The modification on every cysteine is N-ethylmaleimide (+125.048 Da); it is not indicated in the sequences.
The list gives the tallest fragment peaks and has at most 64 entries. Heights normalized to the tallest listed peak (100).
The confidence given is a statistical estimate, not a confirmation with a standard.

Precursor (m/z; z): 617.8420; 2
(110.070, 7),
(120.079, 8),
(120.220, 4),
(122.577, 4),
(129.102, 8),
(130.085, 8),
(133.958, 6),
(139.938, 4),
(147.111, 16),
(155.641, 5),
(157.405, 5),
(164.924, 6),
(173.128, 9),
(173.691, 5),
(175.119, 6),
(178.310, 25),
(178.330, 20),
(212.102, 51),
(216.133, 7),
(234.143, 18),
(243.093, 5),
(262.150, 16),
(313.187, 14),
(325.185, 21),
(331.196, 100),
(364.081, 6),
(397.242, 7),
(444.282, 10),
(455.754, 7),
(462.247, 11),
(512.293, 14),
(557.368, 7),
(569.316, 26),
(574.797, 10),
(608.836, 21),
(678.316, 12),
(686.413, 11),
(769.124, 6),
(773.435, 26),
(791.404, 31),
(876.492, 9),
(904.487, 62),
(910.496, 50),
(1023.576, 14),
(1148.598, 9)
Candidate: PNIHSELLPSK (confidence 0.99)
PTMs: none; Molecular formula: C55H91N15O17; Mass error: -1.9 ppm; Bond coverage: 10 of 10; Cleavage: one end was not made by the enzyme
Identified fragments: 147.111 [y1]; 234.143 [y2]; 331.196 [y3]; 444.282 [y4]; 557.368 [y5]; 686.413 [y6]; 773.435 [y7]; 910.496 [y8]; 455.754 [y8^2]; 1023.576 [y9]; 512.293 [y9^2]; 569.316 [y10^2]; 212.102 [b2]; 325.185 [b3]; 462.247 [b4]; 678.316 [b6]; 791.404 [b7]; 904.487 [b8]; 129.102 [y1-H2O]; 130.085 [y1-NH3]; 216.133 [y2-H2O]; 313.187 [y3-H2O]; 876.492 [a8]; 608.836 [p-H2O^2]; 110.070 [Imm-H]

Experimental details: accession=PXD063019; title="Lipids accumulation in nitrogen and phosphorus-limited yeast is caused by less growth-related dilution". Species listed for the study: Yarrowia lipolytica and Rhodotorula toruloides. The sample: strain: IFO0880; material: cells; method: label-free data-dependent acquisition, Orbitrap Fusion Lumos. Proteolytic enzyme: trypsin. The fragmentation method was HCD.